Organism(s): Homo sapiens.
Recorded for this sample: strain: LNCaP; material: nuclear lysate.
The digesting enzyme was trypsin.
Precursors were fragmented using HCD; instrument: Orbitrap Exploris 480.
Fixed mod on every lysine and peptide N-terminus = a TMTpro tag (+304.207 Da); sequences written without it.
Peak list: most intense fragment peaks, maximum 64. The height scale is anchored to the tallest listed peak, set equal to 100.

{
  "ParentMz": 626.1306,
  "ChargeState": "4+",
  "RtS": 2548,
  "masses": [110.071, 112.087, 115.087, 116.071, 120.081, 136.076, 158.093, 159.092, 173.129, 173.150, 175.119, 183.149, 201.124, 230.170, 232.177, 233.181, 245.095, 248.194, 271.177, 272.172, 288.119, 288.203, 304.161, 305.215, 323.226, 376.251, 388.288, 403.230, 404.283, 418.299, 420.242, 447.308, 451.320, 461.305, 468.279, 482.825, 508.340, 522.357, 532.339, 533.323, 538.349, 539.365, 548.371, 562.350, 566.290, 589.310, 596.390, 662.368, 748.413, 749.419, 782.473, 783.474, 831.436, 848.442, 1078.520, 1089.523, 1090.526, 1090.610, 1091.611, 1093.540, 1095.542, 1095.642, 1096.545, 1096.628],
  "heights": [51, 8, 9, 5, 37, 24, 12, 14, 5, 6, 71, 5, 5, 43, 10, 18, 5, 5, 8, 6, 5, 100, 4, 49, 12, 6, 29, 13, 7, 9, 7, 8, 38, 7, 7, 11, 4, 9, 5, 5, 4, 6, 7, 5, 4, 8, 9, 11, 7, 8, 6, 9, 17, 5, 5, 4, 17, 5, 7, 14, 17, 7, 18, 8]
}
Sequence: KGVAINFVKNDDIR
P(correct): 99%
Molecular formula: C94[13C]21H192N24[15N]6O30
Protein's organism: Homo sapiens
Neutral mass: 2500.493 Da
Order taken from the database: K1-V3, F7-D11
Peak identities:
- 175.119: y1+
- 288.203: y2+
- 403.230: y3+
- 447.308: b3++
- 482.825: b4++
- 539.365: b5++
- 596.390: b6++
- 158.093: y1-NH3+
- 271.177: y2-NH3+
- 112.087: R-NH3 immonium
- 120.081: F immonium
- 305.215: tag ion